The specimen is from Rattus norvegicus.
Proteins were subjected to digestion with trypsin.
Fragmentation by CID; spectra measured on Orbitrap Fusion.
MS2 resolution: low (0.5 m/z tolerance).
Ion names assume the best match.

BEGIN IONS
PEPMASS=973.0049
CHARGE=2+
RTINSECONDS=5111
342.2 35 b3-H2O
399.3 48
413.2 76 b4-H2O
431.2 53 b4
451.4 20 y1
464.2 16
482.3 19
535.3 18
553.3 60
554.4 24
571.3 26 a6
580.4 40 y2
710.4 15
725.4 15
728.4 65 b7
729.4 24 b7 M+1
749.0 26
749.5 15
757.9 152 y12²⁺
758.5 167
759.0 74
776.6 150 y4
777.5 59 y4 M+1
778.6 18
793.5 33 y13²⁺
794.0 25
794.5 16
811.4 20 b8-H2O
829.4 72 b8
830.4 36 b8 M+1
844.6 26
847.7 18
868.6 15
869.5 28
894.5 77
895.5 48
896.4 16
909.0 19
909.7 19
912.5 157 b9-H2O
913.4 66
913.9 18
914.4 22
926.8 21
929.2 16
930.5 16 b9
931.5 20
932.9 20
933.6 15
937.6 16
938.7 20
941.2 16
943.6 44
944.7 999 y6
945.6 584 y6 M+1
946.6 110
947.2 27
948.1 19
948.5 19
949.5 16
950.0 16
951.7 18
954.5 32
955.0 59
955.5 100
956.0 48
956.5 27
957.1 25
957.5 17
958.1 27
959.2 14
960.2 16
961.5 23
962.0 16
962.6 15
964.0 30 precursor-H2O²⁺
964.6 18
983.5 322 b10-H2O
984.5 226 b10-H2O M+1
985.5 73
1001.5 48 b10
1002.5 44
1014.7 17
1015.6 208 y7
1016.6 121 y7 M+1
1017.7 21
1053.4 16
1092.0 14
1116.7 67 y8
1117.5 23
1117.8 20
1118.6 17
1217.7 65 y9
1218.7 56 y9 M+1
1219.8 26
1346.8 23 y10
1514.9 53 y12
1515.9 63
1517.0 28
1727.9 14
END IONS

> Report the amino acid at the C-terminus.
Lysine (K)

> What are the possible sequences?
[Acetyl]-SETAPAETTAPAPVEK[iTRAQ8plex] [0.99]

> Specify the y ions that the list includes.
y1, y2, y4, y6, y7, y8, y9, y10, y12 and y13.

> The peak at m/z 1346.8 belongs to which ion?
The peak at m/z 1346.8 is the ion y10, which here means the last 10 residues (ETTAPAPVEK), charge 1+.

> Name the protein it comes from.
Histone H1.5 (H1-5, D3ZBN0), residues 2 to 17.